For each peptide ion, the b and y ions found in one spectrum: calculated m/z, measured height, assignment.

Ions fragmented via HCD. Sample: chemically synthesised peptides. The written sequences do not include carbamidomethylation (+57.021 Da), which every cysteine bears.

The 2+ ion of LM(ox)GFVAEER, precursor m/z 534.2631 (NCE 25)
m=175.119 h=3 (y1)
m=261.127 h=21 (b2)
m=304.162 h=8 (y2)
m=318.148 h=6 (b3)
m=433.204 h=6 (y3)
m=465.217 h=6 (b4)
m=477.721 h=23 (y8 2+)
m=504.241 h=26 (y4)
m=564.285 h=3 (b5)
m=603.310 h=25 (y5)
m=750.378 h=7 (y6)
m=807.400 h=100 (y7)
m=954.435 h=7 (y8)

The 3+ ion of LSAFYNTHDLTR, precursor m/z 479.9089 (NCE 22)
m=201.123 h=21 (b2)
m=272.160 h=2 (b3)
m=389.251 h=2 (y3)
m=428.717 h=3 (y7 2+)
m=504.278 h=3 (y4)
m=510.249 h=21 (y8 2+)
m=583.783 h=32 (y9 2+)
m=619.302 h=100 (y10 2+)
m=641.337 h=3 (y5)
m=662.818 h=90 (y11 2+)
m=742.384 h=2 (y6)
m=856.427 h=3 (y7)
m=1019.490 h=2 (y8)

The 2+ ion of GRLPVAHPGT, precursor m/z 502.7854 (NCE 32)
m=120.066 h=1 (y1)
m=177.087 h=2 (y2)
m=214.130 h=3 (b2)
m=274.140 h=73 (y3)
m=327.214 h=2 (b3)
m=366.219 h=18 (b7 2+)
m=411.199 h=2 (y4)
m=414.746 h=3 (b8 2+)
m=443.256 h=11 (b9 2+)
m=523.335 h=4 (b5)
m=594.372 h=31 (b6)
m=678.357 h=4 (y7)
m=731.431 h=100 (b7)
m=791.441 h=2 (y8)

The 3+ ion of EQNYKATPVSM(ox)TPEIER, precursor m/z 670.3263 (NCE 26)
m=175.119 h=4 (y1)
m=258.108 h=7 (b2)
m=304.162 h=3 (y2)
m=322.174 h=25 (y5 2+)
m=372.151 h=1 (b3)
m=372.698 h=7 (y6 2+)
m=417.246 h=3 (y3)
m=446.216 h=3 (y7 2+)
m=466.727 h=4 (b8 2+)
m=489.732 h=10 (y8 2+)
m=516.261 h=5 (b9 2+)
m=535.215 h=2 (b4)
m=546.288 h=3 (y4)
m=559.777 h=4 (b10 2+)
m=587.792 h=28 (y10 2+)
m=633.295 h=4 (b11 2+)
m=638.316 h=4 (y11 2+)
m=643.341 h=100 (y5)
m=683.819 h=4 (b12 2+)
m=734.347 h=1 (b6)
m=737.882 h=4 (y13 2+)
m=744.389 h=37 (y6)
m=819.414 h=5 (y14 2+)
m=835.394 h=14 (b7)
m=876.435 h=16 (y15 2+)
m=891.424 h=14 (y7)
m=978.456 h=42 (y8)
m=1031.516 h=13 (b9)
m=1077.525 h=4 (y9)
m=1118.548 h=3 (b10)
m=1174.577 h=4 (y10)
m=1275.625 h=1 (y11)
m=1366.631 h=1 (b12)

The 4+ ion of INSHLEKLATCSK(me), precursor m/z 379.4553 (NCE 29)
m=161.128 h=7 (y1)
m=248.160 h=14 (y2)
m=255.123 h=2 (y4 2+)
m=347.184 h=2 (y6 2+)
m=400.885 h=15 (y10 3+)
m=408.191 h=26 (y3)
m=411.231 h=11 (y7 2+)
m=411.727 h=5 (b7 2+)
m=423.220 h=5 (b11 3+)
m=429.896 h=15 (y11 3+)
m=452.225 h=9 (b4)
m=467.910 h=11 (y12 3+)
m=475.752 h=2 (y8 2+)
m=509.239 h=53 (y4)
m=532.294 h=13 (y9 2+)
m=580.276 h=100 (y5)
m=600.824 h=13 (y10 2+)
m=634.327 h=2 (b11 2+)
m=644.340 h=9 (y11 2+)
m=693.360 h=34 (y6)
m=694.352 h=10 (b6)
m=821.455 h=6 (y7)
m=822.447 h=4 (b7)
m=950.498 h=7 (y8)
m=1063.582 h=2 (y9)

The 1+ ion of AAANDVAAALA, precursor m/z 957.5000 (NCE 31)
m=143.081 h=22 (b2)
m=214.119 h=48 (b3)
m=328.162 h=16 (b4)
m=443.188 h=96 (b5)
m=542.257 h=100 (b6)
m=613.294 h=84 (b7)
m=684.331 h=96 (b8)
m=755.368 h=46 (b9)